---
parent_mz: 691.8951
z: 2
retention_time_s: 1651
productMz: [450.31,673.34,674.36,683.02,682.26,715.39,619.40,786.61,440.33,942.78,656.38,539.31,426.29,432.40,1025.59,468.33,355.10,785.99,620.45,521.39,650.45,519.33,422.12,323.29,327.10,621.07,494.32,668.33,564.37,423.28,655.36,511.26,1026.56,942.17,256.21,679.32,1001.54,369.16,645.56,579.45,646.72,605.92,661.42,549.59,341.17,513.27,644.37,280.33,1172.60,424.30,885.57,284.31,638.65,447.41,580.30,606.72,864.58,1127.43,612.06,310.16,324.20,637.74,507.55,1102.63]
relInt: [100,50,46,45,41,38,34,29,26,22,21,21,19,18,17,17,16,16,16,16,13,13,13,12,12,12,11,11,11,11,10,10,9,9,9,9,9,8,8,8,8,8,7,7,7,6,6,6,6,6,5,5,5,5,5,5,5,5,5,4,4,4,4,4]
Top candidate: AALGQGVAPVHTQK[+6.0201]
Reliability: secure
Precursor mass error: -1.2 ppm | Matched intensity: 27% | Cleavages seen: 10 of 13 | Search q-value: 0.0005 | Source protein: Treacle protein (Tcof1, O08784) | Protein positions: 636-649 | Species: Mus musculus | Stretches of unproven order: G4-Q5, P9-V10, Q13-K14
Marked peaks: 683.02 = parent-H2O++ | 715.39 = y6 | 786.61 = y7 | 942.78 = y9 | 656.38 = y13++ | 650.45 = b8-H2O | 519.33 = y4 | 621.07 = y12++ | 668.33 = b8 | 564.37 = y11++ | 256.21 = b3 | 1001.54 = b11 | 579.45 = b7-H2O | 885.57 = y8 | 864.58 = b10 | 1102.63 = b12

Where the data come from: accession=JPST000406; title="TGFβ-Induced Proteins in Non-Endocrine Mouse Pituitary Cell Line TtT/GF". Origin (species): Mus musculus. Peptides were generated by digestion with trypsin. Spectrometer: LTQ Orbitrap. Low-resolution MS/MS; allow 0.5 m/z on fragment masses.